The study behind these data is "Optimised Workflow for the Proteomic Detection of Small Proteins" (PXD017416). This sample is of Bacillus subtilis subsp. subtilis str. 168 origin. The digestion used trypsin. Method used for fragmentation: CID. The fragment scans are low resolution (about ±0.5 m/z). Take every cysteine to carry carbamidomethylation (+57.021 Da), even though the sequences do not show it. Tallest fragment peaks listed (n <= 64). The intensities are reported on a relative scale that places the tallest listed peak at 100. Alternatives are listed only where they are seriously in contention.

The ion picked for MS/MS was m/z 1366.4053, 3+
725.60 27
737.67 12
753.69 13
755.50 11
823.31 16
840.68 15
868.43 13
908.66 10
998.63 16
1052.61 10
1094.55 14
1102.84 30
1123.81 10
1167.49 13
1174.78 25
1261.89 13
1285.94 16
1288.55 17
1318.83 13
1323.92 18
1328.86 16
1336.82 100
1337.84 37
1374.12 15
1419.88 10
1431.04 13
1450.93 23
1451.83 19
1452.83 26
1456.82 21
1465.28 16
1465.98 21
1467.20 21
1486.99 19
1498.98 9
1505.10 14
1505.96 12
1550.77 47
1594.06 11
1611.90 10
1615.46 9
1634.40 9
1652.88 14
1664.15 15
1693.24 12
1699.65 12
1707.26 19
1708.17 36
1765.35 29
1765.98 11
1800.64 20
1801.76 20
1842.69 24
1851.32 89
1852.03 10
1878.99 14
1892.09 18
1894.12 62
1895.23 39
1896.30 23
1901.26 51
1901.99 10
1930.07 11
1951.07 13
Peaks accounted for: 725.60 -> y6, 755.50 -> b8, 840.68 -> y7, 998.63 -> b10, 1052.61 -> y9, 1102.84 -> y21++, 1288.55 -> b26++, 1318.83 -> y12-H2O, 1323.92 -> b27++, 1336.82 -> y12, 1337.84 -> y12 isotope, 1465.28 -> y28++, 1550.77 -> y30++, 1765.35 -> y34++, 1800.64 -> y35++, 1851.32 -> y36++, 1894.12 -> b19, 1895.23 -> b19 isotope, 1951.07 -> y18
Suggested sequence: ALIVTADANEAVALSARNIPGVTVVEAN[Deamidated]GINVLDVVNHEK (toss-up, 60%) / ALIVTADANEAVALSARNIPGVTVVEANGIN[Deamidated]VLDVVNHEK (long shot, 25%)
Positional isomers that this scan does not fully resolve.
Protein match: Large ribosomal subunit protein uL4 (rplD, P42921)
Organism: Bacillus subtilis
Measured neutral mass: 4096.194 Da